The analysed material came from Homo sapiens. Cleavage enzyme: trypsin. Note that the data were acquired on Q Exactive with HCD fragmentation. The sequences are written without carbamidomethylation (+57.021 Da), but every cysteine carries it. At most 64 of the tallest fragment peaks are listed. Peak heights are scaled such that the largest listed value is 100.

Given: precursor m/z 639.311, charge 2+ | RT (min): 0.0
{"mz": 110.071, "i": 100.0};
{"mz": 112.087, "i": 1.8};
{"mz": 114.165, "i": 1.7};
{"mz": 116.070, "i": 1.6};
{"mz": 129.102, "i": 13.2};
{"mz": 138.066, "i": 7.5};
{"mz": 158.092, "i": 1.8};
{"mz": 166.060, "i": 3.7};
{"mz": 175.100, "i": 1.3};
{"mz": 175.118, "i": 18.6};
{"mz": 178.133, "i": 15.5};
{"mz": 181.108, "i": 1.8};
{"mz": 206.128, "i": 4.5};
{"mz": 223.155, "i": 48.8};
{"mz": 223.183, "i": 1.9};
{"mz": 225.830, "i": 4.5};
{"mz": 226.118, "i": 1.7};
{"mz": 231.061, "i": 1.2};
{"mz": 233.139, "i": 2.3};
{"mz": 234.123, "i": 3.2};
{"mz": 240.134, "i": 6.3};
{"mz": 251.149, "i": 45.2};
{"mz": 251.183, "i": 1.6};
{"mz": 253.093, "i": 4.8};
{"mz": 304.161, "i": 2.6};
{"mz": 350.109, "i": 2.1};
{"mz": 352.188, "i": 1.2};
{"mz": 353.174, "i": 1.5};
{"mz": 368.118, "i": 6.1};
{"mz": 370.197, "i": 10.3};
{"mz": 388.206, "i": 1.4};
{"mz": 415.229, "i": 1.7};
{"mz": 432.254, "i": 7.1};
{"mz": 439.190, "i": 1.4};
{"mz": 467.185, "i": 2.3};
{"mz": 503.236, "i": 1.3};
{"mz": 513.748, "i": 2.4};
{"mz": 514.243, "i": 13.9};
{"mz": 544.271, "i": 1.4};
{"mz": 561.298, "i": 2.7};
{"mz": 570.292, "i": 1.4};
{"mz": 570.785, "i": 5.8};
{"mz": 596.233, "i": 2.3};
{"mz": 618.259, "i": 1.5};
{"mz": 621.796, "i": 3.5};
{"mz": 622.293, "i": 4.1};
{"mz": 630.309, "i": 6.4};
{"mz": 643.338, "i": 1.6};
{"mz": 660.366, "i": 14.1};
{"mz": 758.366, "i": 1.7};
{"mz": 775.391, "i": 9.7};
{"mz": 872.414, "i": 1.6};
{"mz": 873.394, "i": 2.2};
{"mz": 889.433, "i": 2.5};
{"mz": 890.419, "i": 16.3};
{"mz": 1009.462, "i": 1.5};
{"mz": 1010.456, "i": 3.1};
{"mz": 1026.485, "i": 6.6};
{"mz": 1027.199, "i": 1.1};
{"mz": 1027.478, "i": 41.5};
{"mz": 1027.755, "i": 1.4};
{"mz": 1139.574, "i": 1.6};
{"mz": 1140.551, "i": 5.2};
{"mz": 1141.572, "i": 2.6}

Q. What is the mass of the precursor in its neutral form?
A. The calculation (m/z − 1.00728) × 2 returns 1276.607 Da.

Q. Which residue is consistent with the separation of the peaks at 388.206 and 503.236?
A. Gap: 115.030 | Match: asparagine (N) with deamidation | Residue mass: 115.027

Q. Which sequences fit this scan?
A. HLHN(+0.98)DVEKER
Estimated confidence: confident, 99%

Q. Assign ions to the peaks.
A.
  110.071 H immonium
  112.087 R-17 immonium
  158.092 y1-17
  175.118 y1
  223.155 a2
  231.061 int N(+0.98)D
  233.139 b2-18
  251.149 b2
  253.093 int HN(+0.98)
  304.161 y2
  368.118 int HN(+0.98)D
  370.197 b3-18
  388.206 b3
  415.229 y3-17
  432.254 y3
  467.185 int HN(+0.98)DV
  503.236 b4
  514.243 y8(2+)
  544.271 y4-17
  561.298 y4
  570.785 y9(2+)
  618.259 b5
  630.309 precursor-18(2+)
  643.338 y5-17
  660.366 y5
  758.366 y6-17
  775.391 y6
  872.414 y7-18
  873.394 y7-17
  890.419 y7
  1009.462 y8-18
  1010.456 y8-17
  1027.478 y8
  1140.551 y9

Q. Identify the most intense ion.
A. The ion H immonium gives the peak at m/z 110.071; it corresponds to the immonium ion of histidine.